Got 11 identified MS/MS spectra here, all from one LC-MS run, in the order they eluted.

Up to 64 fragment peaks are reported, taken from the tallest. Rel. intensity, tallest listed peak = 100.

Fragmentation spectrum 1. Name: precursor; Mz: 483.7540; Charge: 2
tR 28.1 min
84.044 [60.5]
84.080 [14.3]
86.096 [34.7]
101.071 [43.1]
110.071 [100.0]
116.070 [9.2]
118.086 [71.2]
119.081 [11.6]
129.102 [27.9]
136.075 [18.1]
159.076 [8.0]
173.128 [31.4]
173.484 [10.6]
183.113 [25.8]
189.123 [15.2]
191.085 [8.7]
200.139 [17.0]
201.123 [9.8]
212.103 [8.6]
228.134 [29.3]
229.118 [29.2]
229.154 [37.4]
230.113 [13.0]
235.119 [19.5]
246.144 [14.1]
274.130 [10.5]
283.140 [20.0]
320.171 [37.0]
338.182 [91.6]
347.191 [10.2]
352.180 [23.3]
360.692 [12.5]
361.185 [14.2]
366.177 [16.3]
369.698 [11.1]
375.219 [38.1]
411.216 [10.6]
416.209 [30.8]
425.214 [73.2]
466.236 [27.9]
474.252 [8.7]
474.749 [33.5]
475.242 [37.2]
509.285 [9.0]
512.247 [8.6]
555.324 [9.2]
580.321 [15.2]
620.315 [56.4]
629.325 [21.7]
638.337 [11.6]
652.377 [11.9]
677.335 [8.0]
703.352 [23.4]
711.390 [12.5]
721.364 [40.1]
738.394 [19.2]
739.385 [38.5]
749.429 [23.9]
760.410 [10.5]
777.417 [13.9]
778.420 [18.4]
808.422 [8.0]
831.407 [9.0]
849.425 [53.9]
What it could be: {"SLHPGQTQV": "confident"}
PTMs: none
Elemental formula: C41H67N13O14
Calculated mass: 965.4930 Da
Intensity explained: 65%
Precursor neutral mass: 965.493 Da
Matched peaks: 118.09 y1+, 246.14 y2+, 347.19 y3+, 629.33 y6+, 201.12 b2+, 338.18 b3+, 620.32 b6+, 721.36 b7+, 361.19 b7++, 849.43 b8+, 425.21 b8++, 228.13 y2-H2O+, 229.12 y2-NH3+, 183.11 b2-H2O+, 320.17 b3-H2O+, 703.35 b7-H2O+, 352.18 b7-H2O++, 831.41 b8-H2O+, 416.21 b8-H2O++, 173.13 a2+, 474.75 precursor-H2O++, 212.10 internal-QT-H2O, 230.11 internal-QT, 235.12 internal-HP, 283.14 internal-PGQ, 512.25 internal-PGQTQ, 84.04 imm Q-NH3, 86.10 imm L/I, 101.07 imm Q, 110.07 imm H

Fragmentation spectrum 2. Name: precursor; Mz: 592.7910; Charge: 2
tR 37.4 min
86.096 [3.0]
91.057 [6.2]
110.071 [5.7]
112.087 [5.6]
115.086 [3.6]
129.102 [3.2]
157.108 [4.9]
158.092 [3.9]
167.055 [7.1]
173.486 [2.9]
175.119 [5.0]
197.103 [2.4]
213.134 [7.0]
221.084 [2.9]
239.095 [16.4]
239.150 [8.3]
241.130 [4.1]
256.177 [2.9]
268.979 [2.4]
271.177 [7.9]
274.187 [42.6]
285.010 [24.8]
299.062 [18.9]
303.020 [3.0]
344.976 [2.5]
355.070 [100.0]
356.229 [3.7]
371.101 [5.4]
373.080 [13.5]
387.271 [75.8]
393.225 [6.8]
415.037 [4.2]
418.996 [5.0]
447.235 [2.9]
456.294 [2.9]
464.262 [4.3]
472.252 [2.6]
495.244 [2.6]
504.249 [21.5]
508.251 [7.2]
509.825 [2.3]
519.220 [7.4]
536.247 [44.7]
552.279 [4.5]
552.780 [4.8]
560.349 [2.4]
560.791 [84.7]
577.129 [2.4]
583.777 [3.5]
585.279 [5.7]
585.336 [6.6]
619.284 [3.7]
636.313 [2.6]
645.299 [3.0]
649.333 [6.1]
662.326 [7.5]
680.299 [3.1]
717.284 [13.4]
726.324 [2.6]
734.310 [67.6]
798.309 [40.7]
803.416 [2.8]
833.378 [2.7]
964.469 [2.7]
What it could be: {"RTYDM[Oxidation]DVRL": "fairly confident"}
PTMs: oxidation on M5
Elemental formula: C49H81N15O17S
Calculated mass: 1183.5656 Da
Intensity explained: 49%
Precursor neutral mass: 1183.567 Da
Matched peaks: 387.27 y3+, 649.33 y5+, 536.25 b4+, 798.31 b6+, 271.18 y2-NH3+, 585.34 y5-CH4SO+, 964.47 y8-CH4SO+, 241.13 b2-NH3+, 519.22 b4-NH3+, 619.28 b5-CH4SO+, 734.31 b6-CH4SO+, 833.38 b7-CH4SO+, 393.23 a3+, 508.25 a4+, 560.79 precursor-CH4SO++, 583.78 precursor-H2O++, 86.10 imm L/I, 112.09 imm R-NH3

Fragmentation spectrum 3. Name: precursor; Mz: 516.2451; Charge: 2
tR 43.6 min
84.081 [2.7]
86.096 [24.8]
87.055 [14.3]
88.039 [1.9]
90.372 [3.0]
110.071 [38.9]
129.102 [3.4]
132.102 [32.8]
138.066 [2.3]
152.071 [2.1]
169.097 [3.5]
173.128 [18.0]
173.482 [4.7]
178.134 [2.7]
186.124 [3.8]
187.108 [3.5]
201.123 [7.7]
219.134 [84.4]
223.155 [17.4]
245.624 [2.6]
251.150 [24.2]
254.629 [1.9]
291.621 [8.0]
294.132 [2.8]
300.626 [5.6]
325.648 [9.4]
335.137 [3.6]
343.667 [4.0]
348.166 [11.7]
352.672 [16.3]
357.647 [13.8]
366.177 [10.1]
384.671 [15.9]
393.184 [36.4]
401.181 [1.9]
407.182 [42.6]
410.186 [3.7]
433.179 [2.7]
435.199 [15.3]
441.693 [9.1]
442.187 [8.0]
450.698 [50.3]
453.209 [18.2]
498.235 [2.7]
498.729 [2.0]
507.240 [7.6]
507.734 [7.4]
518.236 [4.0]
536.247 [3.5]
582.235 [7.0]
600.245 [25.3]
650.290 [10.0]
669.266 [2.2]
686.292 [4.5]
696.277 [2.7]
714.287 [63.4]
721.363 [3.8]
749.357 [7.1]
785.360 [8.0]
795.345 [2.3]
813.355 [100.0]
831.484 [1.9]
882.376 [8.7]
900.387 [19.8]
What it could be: {"HLDSM[Oxidation]NVSL": "confident"}
PTMs: oxidation on M5
Elemental formula: C42H70N12O16S
Calculated mass: 1030.4753 Da
Intensity explained: 82%
Precursor neutral mass: 1030.476 Da
Matched peaks: 132.10 y1+, 219.13 y2+, 251.15 b2+, 366.18 b3+, 453.21 b4+, 600.25 b5+, 300.63 b5++, 714.29 b6+, 357.65 b6++, 813.36 b7+, 407.18 b7++, 900.39 b8+, 450.70 b8++, 201.12 y2-H2O+, 348.17 b3-H2O+, 435.20 b4-H2O+, 536.25 b5-CH4SO+, 582.24 b5-H2O+, 291.62 b5-H2O++, 650.29 b6-CH4SO+, 696.28 b6-H2O+, 749.36 b7-CH4SO+, 795.35 b7-H2O+, 882.38 b8-H2O+, 441.69 b8-H2O++, 442.19 b8-NH3++, 223.16 a2+, 686.29 a6+, 785.36 a7+, 507.24 precursor-H2O++, 507.73 precursor-NH3++, 169.10 internal-VS-H2O, 187.11 internal-VS, 86.10 imm L/I, 87.06 imm N, 88.04 imm D, 110.07 imm H

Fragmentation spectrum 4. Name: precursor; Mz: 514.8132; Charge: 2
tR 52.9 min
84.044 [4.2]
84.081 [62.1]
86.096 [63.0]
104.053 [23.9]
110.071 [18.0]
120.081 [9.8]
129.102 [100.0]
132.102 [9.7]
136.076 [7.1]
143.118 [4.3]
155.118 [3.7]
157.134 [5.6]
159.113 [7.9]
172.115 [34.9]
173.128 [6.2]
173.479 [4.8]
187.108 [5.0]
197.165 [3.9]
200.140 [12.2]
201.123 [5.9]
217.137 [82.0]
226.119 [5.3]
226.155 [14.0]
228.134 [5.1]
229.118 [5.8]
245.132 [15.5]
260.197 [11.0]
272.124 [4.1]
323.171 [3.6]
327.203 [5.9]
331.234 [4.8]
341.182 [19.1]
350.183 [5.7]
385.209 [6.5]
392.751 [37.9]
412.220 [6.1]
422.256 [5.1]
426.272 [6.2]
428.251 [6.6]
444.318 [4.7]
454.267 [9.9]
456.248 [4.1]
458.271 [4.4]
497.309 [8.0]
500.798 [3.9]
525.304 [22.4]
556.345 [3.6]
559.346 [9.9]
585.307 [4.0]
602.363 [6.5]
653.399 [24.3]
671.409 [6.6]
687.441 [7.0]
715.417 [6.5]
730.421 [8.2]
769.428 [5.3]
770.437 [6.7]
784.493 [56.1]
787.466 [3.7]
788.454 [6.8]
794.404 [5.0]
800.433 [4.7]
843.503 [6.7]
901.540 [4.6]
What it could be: {"MLPKDIAKL": "confident"}
PTMs: none
Elemental formula: C47H85N11O12S
Calculated mass: 1027.6100 Da
Intensity explained: 59%
Precursor neutral mass: 1027.612 Da
Matched peaks: 132.10 y1+, 260.20 y2+, 331.23 y3+, 444.32 y4+, 559.35 y5+, 687.44 y6+, 784.49 y7+, 392.75 y7++, 245.13 b2+, 585.31 b5+, 769.43 b7+, 341.18 b6-NH3++, 217.14 a2+, 200.14 internal-AK, 201.12 internal-DI-CO, 226.16 internal-PK, 229.12 internal-DI, 428.25 internal-KDIA, 454.27 internal-LPKD, 525.30 internal-PKDIA, 653.40 internal-PKDIAK, 84.08 imm K-NH3, 86.10 imm L/I, 104.05 imm M

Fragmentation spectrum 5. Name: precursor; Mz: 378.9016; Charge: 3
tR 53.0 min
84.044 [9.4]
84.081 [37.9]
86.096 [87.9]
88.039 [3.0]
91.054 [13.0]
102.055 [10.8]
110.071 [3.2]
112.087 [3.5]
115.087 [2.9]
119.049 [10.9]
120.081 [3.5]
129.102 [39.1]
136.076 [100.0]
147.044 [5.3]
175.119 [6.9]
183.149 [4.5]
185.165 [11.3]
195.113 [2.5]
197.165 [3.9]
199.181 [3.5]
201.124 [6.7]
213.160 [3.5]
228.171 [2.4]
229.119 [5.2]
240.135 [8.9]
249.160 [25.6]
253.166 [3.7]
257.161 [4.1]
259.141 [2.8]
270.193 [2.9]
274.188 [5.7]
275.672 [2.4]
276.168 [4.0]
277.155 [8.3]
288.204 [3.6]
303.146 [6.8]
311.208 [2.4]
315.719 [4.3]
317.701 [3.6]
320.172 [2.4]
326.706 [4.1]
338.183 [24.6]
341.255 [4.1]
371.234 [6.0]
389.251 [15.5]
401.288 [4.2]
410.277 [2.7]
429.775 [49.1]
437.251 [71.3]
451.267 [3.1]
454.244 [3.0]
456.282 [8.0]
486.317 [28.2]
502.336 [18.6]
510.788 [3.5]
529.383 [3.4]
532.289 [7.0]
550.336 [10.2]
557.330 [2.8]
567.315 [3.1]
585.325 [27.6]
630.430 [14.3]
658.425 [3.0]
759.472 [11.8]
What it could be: {"YLVEKIIRT": "confident"}
PTMs: none
Elemental formula: C53H91N13O14
Calculated mass: 1133.6808 Da
Intensity explained: 57%
Precursor neutral mass: 1133.683 Da
Matched peaks: 276.17 y2+, 389.25 y3+, 502.34 y4+, 630.43 y5+, 315.72 y5++, 759.47 y6+, 429.78 y7++, 486.32 y8++, 277.16 b2+, 102.06 y1-H2O+, 249.16 a2+, 185.17 internal-LV-CO, 201.12 internal-VE-CO, 213.16 internal-LV, 229.12 internal-VE, 270.19 internal-IR, 84.04 imm E-H2O, 84.08 imm K-NH3, 86.10 imm L/I, 112.09 imm R-NH3, 136.08 imm Y

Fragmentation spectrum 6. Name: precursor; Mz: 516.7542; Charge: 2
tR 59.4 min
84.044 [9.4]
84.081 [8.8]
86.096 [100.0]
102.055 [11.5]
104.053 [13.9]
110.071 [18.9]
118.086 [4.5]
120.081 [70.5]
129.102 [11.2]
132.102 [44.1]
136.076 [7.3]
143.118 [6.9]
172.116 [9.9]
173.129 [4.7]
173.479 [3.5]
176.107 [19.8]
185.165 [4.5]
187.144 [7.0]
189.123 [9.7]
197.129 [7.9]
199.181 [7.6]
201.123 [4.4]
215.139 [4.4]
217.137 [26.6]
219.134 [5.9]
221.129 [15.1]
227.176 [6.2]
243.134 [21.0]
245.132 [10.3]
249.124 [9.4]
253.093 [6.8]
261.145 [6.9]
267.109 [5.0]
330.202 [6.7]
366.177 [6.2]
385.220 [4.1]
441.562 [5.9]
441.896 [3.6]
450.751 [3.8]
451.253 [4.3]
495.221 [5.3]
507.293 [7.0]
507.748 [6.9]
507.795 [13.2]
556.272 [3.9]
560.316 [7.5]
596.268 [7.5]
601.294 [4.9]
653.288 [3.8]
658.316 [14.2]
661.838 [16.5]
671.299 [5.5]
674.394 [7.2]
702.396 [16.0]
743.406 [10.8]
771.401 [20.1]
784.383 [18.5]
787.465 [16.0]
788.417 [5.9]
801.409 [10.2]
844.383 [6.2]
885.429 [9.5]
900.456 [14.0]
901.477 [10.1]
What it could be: {"FTLDHETGL": "confident"}
PTMs: none
Elemental formula: C46H69N11O16
Calculated mass: 1031.4924 Da
Intensity explained: 49%
Precursor neutral mass: 1031.494 Da
Matched peaks: 132.10 y1+, 189.12 y2+, 556.27 y5+, 671.30 y6+, 784.38 y7+, 885.43 y8+, 249.12 b2+, 844.38 b7+, 653.29 y6-H2O+, 221.13 a2+, 507.75 precursor-H2O++, 187.14 internal-TL-CO, 197.13 internal-TL-H2O, 215.14 internal-TL, 253.09 internal-DH, 267.11 internal-HE, 366.18 internal-LDH, 495.22 internal-LDHE, 84.04 imm E-H2O, 86.10 imm L/I, 102.06 imm E, 110.07 imm H, 120.08 imm F

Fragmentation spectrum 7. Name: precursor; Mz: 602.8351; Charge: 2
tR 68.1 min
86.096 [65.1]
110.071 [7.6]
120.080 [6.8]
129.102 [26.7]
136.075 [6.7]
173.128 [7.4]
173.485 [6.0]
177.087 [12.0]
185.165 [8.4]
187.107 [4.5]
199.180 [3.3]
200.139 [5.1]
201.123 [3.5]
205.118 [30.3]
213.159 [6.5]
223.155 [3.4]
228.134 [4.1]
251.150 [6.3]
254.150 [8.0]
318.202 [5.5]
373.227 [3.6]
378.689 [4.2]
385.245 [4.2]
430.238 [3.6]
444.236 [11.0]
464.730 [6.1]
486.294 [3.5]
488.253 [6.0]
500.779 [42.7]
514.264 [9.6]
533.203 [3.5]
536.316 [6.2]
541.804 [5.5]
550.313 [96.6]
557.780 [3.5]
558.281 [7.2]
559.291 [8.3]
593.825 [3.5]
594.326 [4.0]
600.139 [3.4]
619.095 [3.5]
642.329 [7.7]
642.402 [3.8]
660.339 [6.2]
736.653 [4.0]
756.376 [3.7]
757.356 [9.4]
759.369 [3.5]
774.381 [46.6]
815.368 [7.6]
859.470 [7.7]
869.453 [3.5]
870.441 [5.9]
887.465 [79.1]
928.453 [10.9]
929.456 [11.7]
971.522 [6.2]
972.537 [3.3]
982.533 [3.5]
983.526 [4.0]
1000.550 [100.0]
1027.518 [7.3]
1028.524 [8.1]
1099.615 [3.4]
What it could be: {"KIMDATNILVS": "confident"}
PTMs: none
Elemental formula: C52H93N13O17S
Calculated mass: 1203.6533 Da
Intensity explained: 73%
Precursor neutral mass: 1203.656 Da
Matched peaks: 205.12 y2+, 318.20 y3+, 373.23 b3+, 488.25 b4+, 559.29 b5+, 660.34 b6+, 774.38 b7+, 887.47 b8+, 444.24 b8++, 1000.55 b9+, 500.78 b9++, 1099.62 b10+, 550.31 b10++, 187.11 y2-H2O+, 642.33 b6-H2O+, 756.38 b7-H2O+, 757.36 b7-NH3+, 378.69 b7-H2O++, 869.45 b8-H2O+, 870.44 b8-NH3+, 982.53 b9-H2O+, 983.53 b9-NH3+, 541.80 b10-NH3++, 859.47 a8+, 593.83 precursor-H2O++, 594.33 precursor-NH3++, 185.17 internal-LV-CO, 200.14 internal-NI-CO, 213.16 internal-LV, 228.13 internal-NI, 86.10 imm L/I

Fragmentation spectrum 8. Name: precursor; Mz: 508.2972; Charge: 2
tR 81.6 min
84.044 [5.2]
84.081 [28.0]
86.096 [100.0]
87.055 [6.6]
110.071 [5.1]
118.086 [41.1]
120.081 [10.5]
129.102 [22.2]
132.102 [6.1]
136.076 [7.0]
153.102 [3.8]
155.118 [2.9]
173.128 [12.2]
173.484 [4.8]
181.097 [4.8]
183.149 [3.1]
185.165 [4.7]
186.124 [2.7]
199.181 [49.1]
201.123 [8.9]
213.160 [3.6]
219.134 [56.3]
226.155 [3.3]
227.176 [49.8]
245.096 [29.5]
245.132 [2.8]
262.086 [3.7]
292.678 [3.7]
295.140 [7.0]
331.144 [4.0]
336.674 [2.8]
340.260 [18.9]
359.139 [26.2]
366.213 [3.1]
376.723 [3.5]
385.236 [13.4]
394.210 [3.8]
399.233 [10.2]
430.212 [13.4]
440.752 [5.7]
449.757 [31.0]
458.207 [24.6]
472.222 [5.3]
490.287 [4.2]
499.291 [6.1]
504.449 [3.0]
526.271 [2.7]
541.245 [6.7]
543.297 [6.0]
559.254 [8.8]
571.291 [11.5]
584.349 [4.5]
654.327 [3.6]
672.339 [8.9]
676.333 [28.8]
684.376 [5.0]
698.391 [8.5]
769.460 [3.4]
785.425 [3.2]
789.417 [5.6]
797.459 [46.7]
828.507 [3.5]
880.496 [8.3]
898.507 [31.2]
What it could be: {"IILPM[Oxidation]NVTV": "confident"}
PTMs: oxidation on M5
Elemental formula: C46H82N10O13S
Calculated mass: 1014.5784 Da
Intensity explained: 66%
Precursor neutral mass: 1014.580 Da
Matched peaks: 118.09 y1+, 219.13 y2+, 676.33 y6+, 789.42 y7+, 227.18 b2+, 340.26 b3+, 584.35 b5+, 698.39 b6+, 797.46 b7+, 898.51 b8+, 201.12 y2-H2O+, 880.50 b8-H2O+, 199.18 a2+, 769.46 a7+, 499.29 precursor-H2O++, 245.10 internal-PM[Oxidation], 262.09 internal-M[Oxidation]N, 359.14 internal-PM[Oxidation]N, 458.21 internal-PM[Oxidation]NV, 472.22 internal-LPM[Oxidation]N, 559.25 internal-PM[Oxidation]NVT, 86.10 imm L/I, 87.06 imm N

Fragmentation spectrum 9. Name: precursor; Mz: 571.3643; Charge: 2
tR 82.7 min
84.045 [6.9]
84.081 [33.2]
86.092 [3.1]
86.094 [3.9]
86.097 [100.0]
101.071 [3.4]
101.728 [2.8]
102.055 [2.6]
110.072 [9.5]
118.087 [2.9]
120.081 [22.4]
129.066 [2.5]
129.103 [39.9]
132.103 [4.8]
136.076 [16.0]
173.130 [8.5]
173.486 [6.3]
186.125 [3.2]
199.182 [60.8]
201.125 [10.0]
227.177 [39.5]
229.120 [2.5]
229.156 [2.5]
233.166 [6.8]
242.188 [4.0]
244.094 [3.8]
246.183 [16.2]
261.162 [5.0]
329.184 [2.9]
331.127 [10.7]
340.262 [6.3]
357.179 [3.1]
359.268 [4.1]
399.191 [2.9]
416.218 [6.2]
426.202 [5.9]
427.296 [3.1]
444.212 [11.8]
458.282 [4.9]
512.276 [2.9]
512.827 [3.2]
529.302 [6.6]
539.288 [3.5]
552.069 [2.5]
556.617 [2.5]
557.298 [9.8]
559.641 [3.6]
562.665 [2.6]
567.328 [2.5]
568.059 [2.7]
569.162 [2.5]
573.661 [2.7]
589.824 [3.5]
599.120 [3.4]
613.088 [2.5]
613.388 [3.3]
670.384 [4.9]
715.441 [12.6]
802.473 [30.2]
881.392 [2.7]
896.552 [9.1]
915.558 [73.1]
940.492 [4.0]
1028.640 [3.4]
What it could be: {"LILSGADIIKV": "confident"}
PTMs: none
Elemental formula: C53H96N12O15
Calculated mass: 1140.7118 Da
Intensity explained: 67%
Precursor neutral mass: 1140.714 Da
Matched peaks: 118.09 y1+, 246.18 y2+, 359.27 y3+, 715.44 y7+, 802.47 y8+, 915.56 y9+, 458.28 y9++, 1028.64 y10+, 227.18 b2+, 340.26 b3+, 427.30 b4+, 670.38 b7+, 896.55 b9+, 512.83 b10++, 229.16 y2-NH3+, 199.18 a2+, 101.07 internal-GA-CO, 129.07 internal-GA, 173.13 internal-LS-CO, 201.13 internal-LS, 229.12 internal-DI, 242.19 internal-IK, 244.09 internal-GAD, 329.18 internal-LSGA, 331.13 internal-SGAD, 357.18 internal-GADI, 84.08 imm K-NH3, 86.10 imm L/I

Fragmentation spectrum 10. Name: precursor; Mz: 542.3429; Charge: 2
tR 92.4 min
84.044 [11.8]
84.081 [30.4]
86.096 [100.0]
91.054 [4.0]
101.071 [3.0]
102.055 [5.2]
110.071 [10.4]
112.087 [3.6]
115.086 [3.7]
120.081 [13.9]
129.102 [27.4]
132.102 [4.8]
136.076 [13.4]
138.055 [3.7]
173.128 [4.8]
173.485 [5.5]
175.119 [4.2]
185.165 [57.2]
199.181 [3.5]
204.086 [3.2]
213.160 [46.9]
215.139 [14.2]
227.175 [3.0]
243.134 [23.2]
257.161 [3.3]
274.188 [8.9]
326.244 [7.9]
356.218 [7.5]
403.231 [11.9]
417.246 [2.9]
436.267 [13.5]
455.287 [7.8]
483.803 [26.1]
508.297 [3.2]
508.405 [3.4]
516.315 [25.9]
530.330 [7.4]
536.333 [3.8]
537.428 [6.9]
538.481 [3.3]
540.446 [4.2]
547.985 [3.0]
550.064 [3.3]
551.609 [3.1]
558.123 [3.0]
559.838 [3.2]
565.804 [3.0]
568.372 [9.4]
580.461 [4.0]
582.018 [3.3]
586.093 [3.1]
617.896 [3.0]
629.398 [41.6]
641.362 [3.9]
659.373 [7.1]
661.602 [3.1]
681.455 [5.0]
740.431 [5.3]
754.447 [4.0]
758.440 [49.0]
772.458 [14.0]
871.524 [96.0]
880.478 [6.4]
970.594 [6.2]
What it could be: {"LVIELLERV": "confident"}
PTMs: none
Elemental formula: C50H90N12O14
Calculated mass: 1082.6699 Da
Intensity explained: 71%
Precursor neutral mass: 1082.671 Da
Matched peaks: 274.19 y2+, 403.23 y3+, 516.32 y4+, 629.40 y5+, 758.44 y6+, 871.52 y7+, 436.27 y7++, 970.59 y8+, 213.16 b2+, 326.24 b3+, 455.29 b4+, 568.37 b5+, 681.46 b6+, 483.80 b8++, 257.16 y2-NH3+, 740.43 y6-H2O+, 185.17 a2+, 199.18 internal-LL-CO, 215.14 internal-IE-CO, 227.18 internal-LL, 243.13 internal-IE, 356.22 internal-IEL, 84.04 imm E-H2O, 86.10 imm L/I, 102.06 imm E, 112.09 imm R-NH3

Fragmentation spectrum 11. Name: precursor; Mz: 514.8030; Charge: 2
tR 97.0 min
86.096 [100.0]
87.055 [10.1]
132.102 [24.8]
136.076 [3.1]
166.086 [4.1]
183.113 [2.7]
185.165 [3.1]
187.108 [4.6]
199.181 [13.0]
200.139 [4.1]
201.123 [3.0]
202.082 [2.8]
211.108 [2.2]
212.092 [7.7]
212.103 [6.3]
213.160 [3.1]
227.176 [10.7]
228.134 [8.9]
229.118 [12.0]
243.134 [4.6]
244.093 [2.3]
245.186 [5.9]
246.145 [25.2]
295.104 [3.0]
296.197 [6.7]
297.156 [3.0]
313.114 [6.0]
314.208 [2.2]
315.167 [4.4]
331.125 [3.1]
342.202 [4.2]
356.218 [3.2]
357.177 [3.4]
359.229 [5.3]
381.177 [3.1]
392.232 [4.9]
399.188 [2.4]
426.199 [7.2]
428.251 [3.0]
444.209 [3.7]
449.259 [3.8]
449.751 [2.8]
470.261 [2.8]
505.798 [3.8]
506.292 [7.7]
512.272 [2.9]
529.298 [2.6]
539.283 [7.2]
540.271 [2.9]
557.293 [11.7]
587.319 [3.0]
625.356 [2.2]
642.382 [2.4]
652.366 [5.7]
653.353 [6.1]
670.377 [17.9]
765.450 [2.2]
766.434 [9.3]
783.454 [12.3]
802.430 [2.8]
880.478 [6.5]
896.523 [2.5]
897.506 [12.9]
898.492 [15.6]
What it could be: {"ILENSLLNL": "confident"}
PTMs: none
Elemental formula: C46H81N11O15
Calculated mass: 1027.5914 Da
Intensity explained: 83%
Precursor neutral mass: 1027.591 Da
Matched peaks: 132.10 y1+, 246.15 y2+, 359.23 y3+, 802.43 y7+, 227.18 b2+, 356.22 b3+, 470.26 b4+, 557.29 b5+, 670.38 b6+, 783.45 b7+, 897.51 b8+, 228.13 y2-H2O+, 229.12 y2-NH3+, 342.20 y3-NH3+, 898.49 y8-NH3+, 539.28 b5-H2O+, 540.27 b5-NH3+, 652.37 b6-H2O+, 653.35 b6-NH3+, 765.45 b7-H2O+, 766.43 b7-NH3+, 880.48 b8-NH3+, 199.18 a2+, 529.30 a5+, 642.38 a6+, 505.80 precursor-H2O++, 506.29 precursor-NH3++, 183.11 internal-SL-H2O, 201.12 internal-SL, 202.08 internal-NS, 243.13 internal-LE, 244.09 internal-EN, 296.20 internal-SLL-H2O, 297.16 internal-NSL-H2O, 313.11 internal-ENS-H2O, 314.21 internal-SLL, 315.17 internal-NSL, 331.13 internal-ENS, 357.18 internal-LEN, 428.25 internal-NSLL, 444.21 internal-LENS, 86.10 imm L/I, 87.06 imm N

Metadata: The sample was sourced from Homo sapiens. HLA-I complexes from SK-N-MC/HLA-A*02:01 cells were immunoprecipitated (bb7.2 then w6/32) and acid-eluted. Peptides were fractionated on monolithic C18 RP-HPLC into pools, then analysed label-free on an Orbitrap Fusion. Recorded for this sample: run type: fraction series; strain: SK-N-MC expressing HLA-A*02:01; material: cells; health: Ewing sarcoma; treatment: interferon gamma; dose: 100 IU/mL; time: 24 h; extract: HLA class I peptides (bb7.2 immunoprecipitation); fraction: 10. The analysis was done without digesting the sample with a protease. For these measurements the instrument was Orbitrap Fusion and fragmentation was done by HCD.